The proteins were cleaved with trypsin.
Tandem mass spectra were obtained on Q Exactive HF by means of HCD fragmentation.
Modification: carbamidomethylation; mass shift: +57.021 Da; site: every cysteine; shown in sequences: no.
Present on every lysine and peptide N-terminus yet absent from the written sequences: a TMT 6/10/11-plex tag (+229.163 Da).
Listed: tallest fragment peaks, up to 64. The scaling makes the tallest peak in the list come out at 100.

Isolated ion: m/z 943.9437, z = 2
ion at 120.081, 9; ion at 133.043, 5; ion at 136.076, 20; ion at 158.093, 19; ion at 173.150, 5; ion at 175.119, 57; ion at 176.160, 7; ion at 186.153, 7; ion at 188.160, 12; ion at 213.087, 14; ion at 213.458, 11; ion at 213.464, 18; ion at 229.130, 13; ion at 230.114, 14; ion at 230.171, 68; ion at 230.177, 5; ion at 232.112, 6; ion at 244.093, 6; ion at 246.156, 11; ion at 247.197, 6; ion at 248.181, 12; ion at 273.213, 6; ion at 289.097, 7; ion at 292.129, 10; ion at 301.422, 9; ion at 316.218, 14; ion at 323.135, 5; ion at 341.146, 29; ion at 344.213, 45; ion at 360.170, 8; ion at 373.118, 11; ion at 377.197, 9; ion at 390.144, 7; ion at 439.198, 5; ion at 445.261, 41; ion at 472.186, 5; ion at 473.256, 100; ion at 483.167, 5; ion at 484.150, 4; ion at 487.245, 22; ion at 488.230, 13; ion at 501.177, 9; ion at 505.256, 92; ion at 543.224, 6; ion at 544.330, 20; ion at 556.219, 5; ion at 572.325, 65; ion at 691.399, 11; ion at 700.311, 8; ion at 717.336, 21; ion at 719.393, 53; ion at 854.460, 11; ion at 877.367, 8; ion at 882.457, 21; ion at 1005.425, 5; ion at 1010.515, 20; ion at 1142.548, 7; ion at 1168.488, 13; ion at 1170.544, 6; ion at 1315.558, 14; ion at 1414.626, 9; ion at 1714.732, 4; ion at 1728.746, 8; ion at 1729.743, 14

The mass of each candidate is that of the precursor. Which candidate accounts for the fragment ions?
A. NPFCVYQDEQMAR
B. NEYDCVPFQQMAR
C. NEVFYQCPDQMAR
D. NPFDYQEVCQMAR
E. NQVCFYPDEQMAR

Pick C, NEVFYQCPDQMAR. Totals of matched b and y ions: 8 for A, 7 for B, 17 for C, 5 for D and 5 for E.

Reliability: very strong, 99%
Annotated peaks: 120.081 [immonium F] | 133.043 [immonium C(cam)] | 136.076 [immonium Y] | 158.093 [y1-NH3] | 175.119 [y1] | 213.087 [int(PD)] | 229.130 [y2-NH3] | 230.171 [whole tag] | 244.093 [int(DQ)] | 246.156 [y2] | 289.097 [int(QC)] | 292.129 [int(YQ)] | 316.218 [a1] | 341.146 [int(PDQ)] | 344.213 [b1] | 360.170 [y3-NH3] | 373.118 [int(CPD)] | 377.197 [y3] | 439.198 [int(FYQ)] | 445.261 [a2] | 472.186 [int(PDQM)] | 473.256 [b2] | 487.245 [y4-H2O] | 488.230 [y4-NH3] | 501.177 [int(QCPD)] | 505.256 [y4] | 543.224 [int(PDQMA)] | 544.330 [a3] | 572.325 [b3] | 691.399 [a4] | 700.311 [y6-NH3] | 717.336 [y6] | 719.393 [b4] | 854.460 [a5] | 877.367 [y7] | 882.457 [b5] | 1005.425 [y8] | 1010.515 [b6] | 1142.548 [a7] | 1168.488 [y9] | 1170.544 [b7] | 1315.558 [y10] | 1414.626 [y11]